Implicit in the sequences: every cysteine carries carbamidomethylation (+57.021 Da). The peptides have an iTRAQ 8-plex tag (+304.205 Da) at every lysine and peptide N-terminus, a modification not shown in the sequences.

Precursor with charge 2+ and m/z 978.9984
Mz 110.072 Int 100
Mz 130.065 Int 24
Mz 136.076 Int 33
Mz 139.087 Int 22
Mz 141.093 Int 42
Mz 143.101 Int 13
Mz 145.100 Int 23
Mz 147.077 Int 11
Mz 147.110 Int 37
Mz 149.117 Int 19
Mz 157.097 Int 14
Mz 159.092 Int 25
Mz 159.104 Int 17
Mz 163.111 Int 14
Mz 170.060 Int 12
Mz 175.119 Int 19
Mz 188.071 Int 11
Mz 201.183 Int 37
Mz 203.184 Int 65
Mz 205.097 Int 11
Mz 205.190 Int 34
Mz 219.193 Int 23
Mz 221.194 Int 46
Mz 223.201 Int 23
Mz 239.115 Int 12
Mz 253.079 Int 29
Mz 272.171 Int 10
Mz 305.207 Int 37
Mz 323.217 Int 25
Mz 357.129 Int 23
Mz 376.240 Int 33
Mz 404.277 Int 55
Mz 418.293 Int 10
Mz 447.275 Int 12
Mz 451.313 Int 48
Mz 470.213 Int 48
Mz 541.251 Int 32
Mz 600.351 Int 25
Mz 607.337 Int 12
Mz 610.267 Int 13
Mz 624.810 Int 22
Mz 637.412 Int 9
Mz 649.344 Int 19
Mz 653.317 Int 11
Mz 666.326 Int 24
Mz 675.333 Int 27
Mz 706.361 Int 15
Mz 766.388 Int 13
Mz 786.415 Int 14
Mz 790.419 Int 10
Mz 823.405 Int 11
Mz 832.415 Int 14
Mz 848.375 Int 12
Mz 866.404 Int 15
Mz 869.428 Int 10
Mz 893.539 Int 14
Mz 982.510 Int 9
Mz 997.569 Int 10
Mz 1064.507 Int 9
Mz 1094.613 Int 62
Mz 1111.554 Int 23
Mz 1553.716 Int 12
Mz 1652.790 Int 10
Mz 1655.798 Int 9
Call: VFNLDYDADLQSPR - leaning, 65%
Peak annotations: 175.119 -> y1 +R; 272.171 -> y2 +P; 600.351 -> y5 +LQS; 786.415 -> y7 +AD; 1064.507 -> y9 +YD; 1553.716 -> y13; 404.277 -> b1 +V; 136.076 -> Y immonium

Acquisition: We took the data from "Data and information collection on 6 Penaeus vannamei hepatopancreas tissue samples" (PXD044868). Organism of origin: Penaeus vannamei. The sample: material: hepatopancreas; treatment: white spot syndrome virus infection; time: 12 h post infection. The proteins underwent trypsin digestion. Acquisition was done on Q Exactive HF.